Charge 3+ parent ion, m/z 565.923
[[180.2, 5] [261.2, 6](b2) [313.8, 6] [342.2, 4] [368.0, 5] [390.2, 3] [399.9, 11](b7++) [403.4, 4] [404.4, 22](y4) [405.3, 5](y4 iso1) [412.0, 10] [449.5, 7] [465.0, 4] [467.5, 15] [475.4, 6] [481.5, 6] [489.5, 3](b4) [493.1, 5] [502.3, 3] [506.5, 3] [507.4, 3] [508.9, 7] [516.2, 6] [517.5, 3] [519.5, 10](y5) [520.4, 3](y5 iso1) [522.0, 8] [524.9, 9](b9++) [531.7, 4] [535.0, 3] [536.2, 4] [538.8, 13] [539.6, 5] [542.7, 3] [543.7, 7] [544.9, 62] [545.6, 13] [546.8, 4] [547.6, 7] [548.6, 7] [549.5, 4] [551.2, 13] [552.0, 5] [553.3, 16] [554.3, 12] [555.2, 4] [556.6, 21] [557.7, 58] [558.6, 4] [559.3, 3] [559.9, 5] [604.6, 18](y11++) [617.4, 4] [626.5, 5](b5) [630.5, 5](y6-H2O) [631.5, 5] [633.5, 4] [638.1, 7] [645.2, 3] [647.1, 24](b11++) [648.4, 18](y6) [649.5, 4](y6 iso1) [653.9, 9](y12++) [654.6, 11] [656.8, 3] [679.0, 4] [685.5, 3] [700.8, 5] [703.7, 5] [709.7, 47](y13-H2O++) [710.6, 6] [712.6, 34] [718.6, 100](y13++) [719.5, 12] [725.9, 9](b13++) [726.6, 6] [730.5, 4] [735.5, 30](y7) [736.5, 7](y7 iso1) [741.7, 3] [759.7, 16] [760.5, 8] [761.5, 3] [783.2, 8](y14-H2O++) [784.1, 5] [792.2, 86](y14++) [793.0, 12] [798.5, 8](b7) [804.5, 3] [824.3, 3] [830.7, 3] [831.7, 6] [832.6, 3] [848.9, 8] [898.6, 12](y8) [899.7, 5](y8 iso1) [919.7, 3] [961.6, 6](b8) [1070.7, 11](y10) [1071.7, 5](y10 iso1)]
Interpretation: LM[Oxidation]EVHGDYSEDTGVK (prob. 0.99)
PTMs: oxidation on M2; Chemical formula: C71H110N18O28S; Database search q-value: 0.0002; From protein: Small ribosomal subunit protein eS1 (SELMODRAFT_160008, D8SVC4); Position in protein: 228-242; Order not shown by the fragments: G6-D7, T12-G13, V14-K15

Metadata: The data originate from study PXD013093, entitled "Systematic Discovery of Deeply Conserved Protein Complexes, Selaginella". The sample originates from Selaginella moellendorffii. Recorded for this sample: run type: fraction series; material: green tissue; extract: native protein extract, size exclusion chromatography; fraction: SEC fraction 06. Proteolytic enzyme: trypsin. The measurements were made on Orbitrap Fusion Lumos. Expect fragment mass errors of up to 0.5 m/z.